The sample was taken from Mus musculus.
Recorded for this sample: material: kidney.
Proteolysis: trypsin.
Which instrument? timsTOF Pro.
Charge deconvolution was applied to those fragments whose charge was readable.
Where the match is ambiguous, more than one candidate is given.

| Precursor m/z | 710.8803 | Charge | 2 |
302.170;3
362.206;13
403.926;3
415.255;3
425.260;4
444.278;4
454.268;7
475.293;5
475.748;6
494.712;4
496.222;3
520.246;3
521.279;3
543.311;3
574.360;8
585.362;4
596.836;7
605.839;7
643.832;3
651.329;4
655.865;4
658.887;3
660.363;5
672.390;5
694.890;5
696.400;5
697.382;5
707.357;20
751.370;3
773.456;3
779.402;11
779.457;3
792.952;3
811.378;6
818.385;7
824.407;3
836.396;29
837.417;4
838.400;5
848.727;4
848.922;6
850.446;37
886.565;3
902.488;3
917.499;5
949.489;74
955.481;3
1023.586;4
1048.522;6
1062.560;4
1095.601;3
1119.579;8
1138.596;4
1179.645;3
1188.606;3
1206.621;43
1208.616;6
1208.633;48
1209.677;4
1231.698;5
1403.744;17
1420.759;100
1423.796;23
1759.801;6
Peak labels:
521.279,y3+ +K(+86.04)C(+57.02)K
707.357,y4+ +W
836.396,y5+ +E
949.489,y6+ +L
1062.560,y7+ +L
1119.579,y8+ +G
1206.621,y9+ +S
660.363,y10++ +L
302.170,b3+ +TLS
585.362,b6+ +GLL
818.385,y5-H2O+
1188.606,y9-H2O+
454.268,b5-H2O+
696.400,b7-H2O+
1420.759,prec+
Peptide call: TLSGLLEWK(+86.04)C(+57.02)K
Match confidence: 85%
PTMs: hydroxyisobutyrylation on K9 and carbamidomethylation on C10
Chemical formula: C64H105N15O19S
Calculated monoisotopic mass: 1419.7432 Da
Precursor error: +2.0 ppm
Matched intensity: 49%
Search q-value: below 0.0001
Protein: Heterogeneous nuclear ribonucleoprotein L-like (Hnrnpll, Q921F4)
Species: Mus musculus